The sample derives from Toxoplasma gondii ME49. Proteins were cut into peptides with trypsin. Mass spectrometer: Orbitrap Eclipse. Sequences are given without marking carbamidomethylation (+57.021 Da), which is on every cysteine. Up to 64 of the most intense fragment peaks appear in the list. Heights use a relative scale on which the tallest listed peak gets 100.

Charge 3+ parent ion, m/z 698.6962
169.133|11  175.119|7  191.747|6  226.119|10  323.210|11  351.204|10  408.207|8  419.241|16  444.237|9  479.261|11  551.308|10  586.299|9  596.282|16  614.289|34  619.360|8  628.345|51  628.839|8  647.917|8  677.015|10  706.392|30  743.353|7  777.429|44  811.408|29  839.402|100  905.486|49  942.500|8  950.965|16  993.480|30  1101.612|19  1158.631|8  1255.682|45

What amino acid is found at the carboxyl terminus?
Arginine [R].

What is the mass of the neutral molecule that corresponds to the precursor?
In daltons, 2093.067, from (m/z − 1.00728) × 3.

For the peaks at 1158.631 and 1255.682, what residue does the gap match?
Delta = 97.051; match: proline (P) (residue mass 97.053).

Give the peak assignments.
175.12 is y1, 226.12 is int. PQ, 351.20 is int. PGPV, 419.24 is y3, 444.24 is y8-H2O++, 479.26 is int. PGPVQ, 551.31 is y10++, 586.30 is b12-H2O++, 596.28 is b6-H2O, 614.29 is b6, 619.36 is y5, 628.35 is y12++, 706.39 is y6, 777.43 is y7, 811.41 is a8, 839.40 is b8, 905.49 is y8, 993.48 is b10, 1101.61 is y10, 1158.63 is y11, 1255.68 is y12

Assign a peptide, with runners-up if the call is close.
1) RPDSASPQPGPVQASTVPFR (almost certain)

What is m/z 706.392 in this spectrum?
Ion y6 is the peak at m/z 706.392: the last 6 residues (STVPFR), charge 1+.